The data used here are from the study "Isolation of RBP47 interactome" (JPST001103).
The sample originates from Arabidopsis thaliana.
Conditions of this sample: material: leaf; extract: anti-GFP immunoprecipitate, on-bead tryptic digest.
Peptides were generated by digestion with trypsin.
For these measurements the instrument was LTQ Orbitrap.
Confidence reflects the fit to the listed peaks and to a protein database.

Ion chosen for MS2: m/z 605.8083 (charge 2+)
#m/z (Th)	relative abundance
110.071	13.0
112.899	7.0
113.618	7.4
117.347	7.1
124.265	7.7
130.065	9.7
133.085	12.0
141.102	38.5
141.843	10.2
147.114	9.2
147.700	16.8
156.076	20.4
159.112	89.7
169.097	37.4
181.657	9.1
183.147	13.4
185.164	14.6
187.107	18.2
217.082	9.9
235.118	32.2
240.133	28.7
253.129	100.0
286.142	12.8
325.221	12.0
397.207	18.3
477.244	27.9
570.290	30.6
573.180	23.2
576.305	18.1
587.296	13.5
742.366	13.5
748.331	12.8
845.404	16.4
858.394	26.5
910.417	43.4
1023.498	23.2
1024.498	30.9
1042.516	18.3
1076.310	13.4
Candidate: APALDYVDIPH
Estimated probability: 99%
Elemental formula: C56H83N13O17
Monoisotopic mass: 1209.6030 Da
Error: -0.8 ppm
Intensity explained: 51%
Bonds covered: 7 of 10
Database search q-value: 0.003
Neutral mass: 1209.602 Da
Specificity: one end was not made by the enzyme
Marked peaks: 156.076: y1 +H, 253.129: y2 +P, 858.394: y7, 1042.516: y9 +AL, 570.290: y10++ +P, 169.097: b2 +AP, 240.133: b3 +A, 845.404: b8, 235.118: y2-H2O, 477.244: y8-H2O++, 1024.498: y9-H2O, 141.102: a2, 397.207: internal PALD, 110.071: H immonium